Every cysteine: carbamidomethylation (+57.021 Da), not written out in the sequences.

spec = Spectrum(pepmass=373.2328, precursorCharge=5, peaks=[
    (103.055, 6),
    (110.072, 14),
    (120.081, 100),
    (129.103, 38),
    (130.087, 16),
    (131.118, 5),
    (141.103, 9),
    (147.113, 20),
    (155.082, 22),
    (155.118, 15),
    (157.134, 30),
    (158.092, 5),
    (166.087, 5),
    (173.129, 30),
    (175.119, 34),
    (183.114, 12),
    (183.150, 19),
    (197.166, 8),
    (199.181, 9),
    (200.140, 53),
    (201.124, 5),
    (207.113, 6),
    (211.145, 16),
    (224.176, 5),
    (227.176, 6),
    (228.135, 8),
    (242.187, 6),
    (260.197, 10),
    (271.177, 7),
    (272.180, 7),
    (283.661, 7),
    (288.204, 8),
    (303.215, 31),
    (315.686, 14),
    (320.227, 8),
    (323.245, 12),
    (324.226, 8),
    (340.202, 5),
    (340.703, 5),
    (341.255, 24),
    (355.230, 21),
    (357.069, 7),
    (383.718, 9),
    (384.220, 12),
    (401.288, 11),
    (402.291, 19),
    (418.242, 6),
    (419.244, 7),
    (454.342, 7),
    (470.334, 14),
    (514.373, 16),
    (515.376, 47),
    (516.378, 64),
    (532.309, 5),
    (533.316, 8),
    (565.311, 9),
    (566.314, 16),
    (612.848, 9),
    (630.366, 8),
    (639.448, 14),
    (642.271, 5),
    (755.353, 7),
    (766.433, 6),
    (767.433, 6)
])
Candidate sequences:
1. KLVIALCSEHKIPLIK [90%]
Molecular formula: C86H152N22O21S | Error: +2.8 ppm | Matched intensity: 19% | Species: Neurospora crassa | Neutral mass: 1861.128 Da
Marked peaks:
imm H	110.07
y(1)-H2O	129.10
y(1)-NH3	130.09
y(1)	147.11
b(2)-H2O	224.18
b(2)	242.19
y(2)	260.20
b(3)-H2O	323.25
b(3)-NH3	324.23
b(3)	341.26
b(4)	454.34
y(4)	470.33
y(10)^2	612.85

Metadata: Sample organism: Neurospora crassa. The digestion used trypsin. Analysis was carried out on Q Exactive.